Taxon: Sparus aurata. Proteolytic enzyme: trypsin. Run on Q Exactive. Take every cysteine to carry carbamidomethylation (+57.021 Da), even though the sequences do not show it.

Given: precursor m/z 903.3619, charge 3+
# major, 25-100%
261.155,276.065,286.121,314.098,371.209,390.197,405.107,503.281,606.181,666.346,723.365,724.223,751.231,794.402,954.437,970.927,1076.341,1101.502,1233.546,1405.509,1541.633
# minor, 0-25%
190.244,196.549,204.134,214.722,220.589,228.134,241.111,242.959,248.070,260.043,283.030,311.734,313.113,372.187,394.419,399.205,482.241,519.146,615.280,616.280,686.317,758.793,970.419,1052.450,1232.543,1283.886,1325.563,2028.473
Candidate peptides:
- DCENSYPGMITDAMFCAGYLEGGK and a sodium ion in place of a proton (+21.982 Da), position not fixed by the fragments (probable)
Observed mass: 2707.064 Da
Peaks accounted for:
* 204.134 = y2 +GK
* 261.155 = y3 +G
* 390.197 = y4 +E
* 503.281 = y5 +L
* 666.346 = y6 +Y
* 723.365 = y7 +G
* 794.402 = y8 +A
* 954.437 = y9 +C
* 1101.502 = y10 +F
* 1232.543 = y11 +M
* 1541.633 = y14 +TD(+21.98)A
* 970.419 = y18^2
* 276.065 = b2 +DC
* 405.107 = b3 +E
* 519.146 = b4 +N
* 606.181 = b5 +S
* 1405.509 = b12
* 372.187 = y4-H2O
* 751.231 = b6-H2O
* 248.070 = a2
* 286.121 = int. PGM
* 399.205 = int. PGMI
* 1233.546 = y11+i